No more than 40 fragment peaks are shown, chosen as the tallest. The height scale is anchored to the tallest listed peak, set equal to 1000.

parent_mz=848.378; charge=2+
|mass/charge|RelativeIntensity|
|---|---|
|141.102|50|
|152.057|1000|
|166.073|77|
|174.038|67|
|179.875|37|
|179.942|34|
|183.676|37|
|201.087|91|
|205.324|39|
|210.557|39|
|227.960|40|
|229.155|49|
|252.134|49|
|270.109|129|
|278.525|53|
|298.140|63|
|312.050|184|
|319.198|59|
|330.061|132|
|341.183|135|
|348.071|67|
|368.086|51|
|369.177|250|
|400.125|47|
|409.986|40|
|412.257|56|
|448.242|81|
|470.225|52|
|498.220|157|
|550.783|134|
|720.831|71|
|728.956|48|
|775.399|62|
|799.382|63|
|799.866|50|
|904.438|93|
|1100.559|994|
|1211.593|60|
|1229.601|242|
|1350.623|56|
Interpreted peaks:
319.198 → y3 +TAK
448.242 → y4 +E
775.399 → y7 +NNV
904.438 → y8 +E
1100.559 → y10 +PV
550.783 → y10^2
1229.601 → y11 +E
201.087 → b2 +AE
368.086 → b3 +S[Phospho]
1211.593 → y11-18
270.109 → b3-98
369.177 → b4-98
498.220 → b5-98
799.382 → p-98^2
Peptide: AES[Phospho]VEPVENNVETAK
Estimated probability: 99%
PTMs: phosphorylation on S3; Share of listed intensity explained: 49%; Measured neutral mass: 1694.741 Da; Order not fixed by the main ion series: A1-E2, P6-V7, N9-V11, T13-K15

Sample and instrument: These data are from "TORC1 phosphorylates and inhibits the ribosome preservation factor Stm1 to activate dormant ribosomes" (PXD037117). Organisms in this study: Saccharomyces cerevisiae and Homo sapiens. Sample conditions: extract: phosphopeptides (Fe(III)-IMAC enrichment). Data were collected on Orbitrap Fusion Lumos.